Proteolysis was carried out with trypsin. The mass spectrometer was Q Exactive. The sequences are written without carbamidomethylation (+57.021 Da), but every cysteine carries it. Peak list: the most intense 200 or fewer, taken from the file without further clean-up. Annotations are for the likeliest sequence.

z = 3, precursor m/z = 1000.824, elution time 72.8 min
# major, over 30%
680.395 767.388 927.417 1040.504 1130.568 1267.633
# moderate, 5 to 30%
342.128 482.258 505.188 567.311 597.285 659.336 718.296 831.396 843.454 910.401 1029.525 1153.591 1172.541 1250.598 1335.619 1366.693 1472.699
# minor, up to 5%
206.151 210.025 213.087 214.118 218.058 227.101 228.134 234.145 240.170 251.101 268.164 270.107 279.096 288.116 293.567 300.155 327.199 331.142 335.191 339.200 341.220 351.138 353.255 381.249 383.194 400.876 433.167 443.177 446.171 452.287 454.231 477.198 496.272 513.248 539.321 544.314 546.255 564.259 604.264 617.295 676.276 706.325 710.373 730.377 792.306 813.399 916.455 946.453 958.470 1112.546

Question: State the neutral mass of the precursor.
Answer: 2999.450 Da, from (m/z − 1.00728) × 3.

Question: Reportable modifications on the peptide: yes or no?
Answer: No, there is none to report.

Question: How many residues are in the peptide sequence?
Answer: The peptide is 27 residues long.

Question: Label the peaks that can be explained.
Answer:
mz,ion
234.145,y2
335.191,y3
482.258,y4
597.285,y5
710.373,y6
767.388,y7
927.417,y8
1040.504,y9
1153.591,y10
1267.633,y11
1366.693,y12
300.155,b3
454.231,b5
567.311,b6
680.395,b7
843.454,b8
958.470,b9
1029.525,b10
1130.568,b11
910.401,y8-NH3
1250.598,y11-NH3
1112.546,b11-H2O
213.087,int DP
214.118,int VN
218.058,int CG
227.101,int PE
228.134,int NL
251.101,int YD-CO
268.164,int PGL
270.107,int DPG
279.096,int YD
288.116,int DAT
327.199,int VNL
331.142,int LCG
342.128,int PED
381.249,int PGLI
383.194,int LDPG
443.177,int TPED
446.171,int CGLD
505.188,int PEDY
544.314,int PGLIY
659.336,int PGLIYD
718.296,int PEDYVN

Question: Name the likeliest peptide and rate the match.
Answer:
  ALDPGLIYDATPEDYVNLLCGLDFTSK, probability 99%

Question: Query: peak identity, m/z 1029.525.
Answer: m/z 1029.525 corresponds to b10, i.e. the first 10 residues (ALDPGLIYDA), charge 1+.

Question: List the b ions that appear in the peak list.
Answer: b3, b5, b6, b7, b8, b9, b10 and b11.

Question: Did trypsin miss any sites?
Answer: The peptide contains none.